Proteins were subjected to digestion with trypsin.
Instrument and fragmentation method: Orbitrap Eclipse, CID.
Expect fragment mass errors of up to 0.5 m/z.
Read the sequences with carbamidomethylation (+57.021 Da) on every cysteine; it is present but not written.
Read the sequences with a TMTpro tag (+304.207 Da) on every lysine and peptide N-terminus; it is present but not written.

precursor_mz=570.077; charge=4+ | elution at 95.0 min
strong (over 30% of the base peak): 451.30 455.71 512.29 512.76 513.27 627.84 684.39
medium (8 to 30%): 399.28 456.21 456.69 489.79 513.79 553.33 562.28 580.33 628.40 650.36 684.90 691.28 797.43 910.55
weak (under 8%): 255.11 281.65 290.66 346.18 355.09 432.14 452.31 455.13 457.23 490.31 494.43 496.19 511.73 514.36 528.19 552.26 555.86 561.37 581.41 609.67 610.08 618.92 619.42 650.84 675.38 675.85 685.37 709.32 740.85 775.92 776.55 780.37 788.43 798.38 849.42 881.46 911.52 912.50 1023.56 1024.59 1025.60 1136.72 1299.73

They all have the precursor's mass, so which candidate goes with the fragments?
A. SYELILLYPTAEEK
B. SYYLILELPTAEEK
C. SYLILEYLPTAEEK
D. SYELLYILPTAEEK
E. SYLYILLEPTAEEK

It's A: SYELILLYPTAEEK.

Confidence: 99%
Peak annotations:
y1 451.30
y2 580.33
y2++ 290.66
y3 709.32
y4 780.37
y5 881.46
y6++ 489.79
y8++ 627.84
b4++ 399.28
b5 910.55
b5++ 455.71
b6 1023.56
b6++ 512.29
b7 1136.72
b8 1299.73
b8++ 650.36
b12++ 849.42
y9-H2O++ 675.38
b11-H2O++ 775.92
y7-H2O++ or y2-H2O 562.28
b3 or y9++ 684.39
b4 or y11++ 797.43
y1 M+1 452.31
y2 M+1 581.41
b5 M+1 911.52